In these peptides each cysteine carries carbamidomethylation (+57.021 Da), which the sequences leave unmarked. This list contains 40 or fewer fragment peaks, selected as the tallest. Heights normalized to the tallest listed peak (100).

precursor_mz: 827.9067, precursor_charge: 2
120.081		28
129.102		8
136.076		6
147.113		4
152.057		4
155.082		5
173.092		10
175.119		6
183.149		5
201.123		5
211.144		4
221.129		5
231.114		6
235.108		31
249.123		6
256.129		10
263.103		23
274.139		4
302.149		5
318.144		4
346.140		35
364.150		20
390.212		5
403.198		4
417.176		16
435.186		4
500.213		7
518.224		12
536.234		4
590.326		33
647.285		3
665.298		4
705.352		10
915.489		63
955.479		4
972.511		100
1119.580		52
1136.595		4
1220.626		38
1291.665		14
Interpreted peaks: y1 175.119, y3 390.212, y5 590.326, y6 705.352, y8 915.489, y9 972.511, y10 1119.580, y11 1220.626, y12 1291.665, b2 263.103, b3 364.150, b4 435.186, b5 536.234, y9-NH3 955.479, b3-H2O 346.140, b4-H2O 417.176, b5-H2O 518.224, b6-H2O 665.298, a2 235.108, internal GP 155.082, internal TA 173.092, internal PL-CO 183.149, internal SL 201.123, internal PL 211.144, internal FT-CO 221.129, internal FT-H2O 231.114, internal FT 249.123, internal TAT-H2O 256.129, internal TAT 274.139, internal FGP 302.149, internal TFGP 403.198, immonium F 120.081
Peptide: DFTATFGPLDSLNTR [confident, 99%]
Modifications: none | Elemental formula: C73H111N19O25 | Calculated monoisotopic mass: 1653.7999 Da | Precursor mass error: -0.6 ppm | Intensity explained: 93% | Backbone bonds with an ion: 10 of 14 | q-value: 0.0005 | Neutral mass: 1653.799 Da | Stretches of unproven order: D1-F2, P8-L9, S11-L12, N13-T14

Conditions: Sample species: Mus musculus. Recorded for this sample: strain: NOD; material: pancreatic islets. Enzyme used for proteolysis: trypsin. Instrument | timsTOF. These are deconvoluted peaks, so an ion of higher charge, the precursor included, can appear at its 1+ m/z.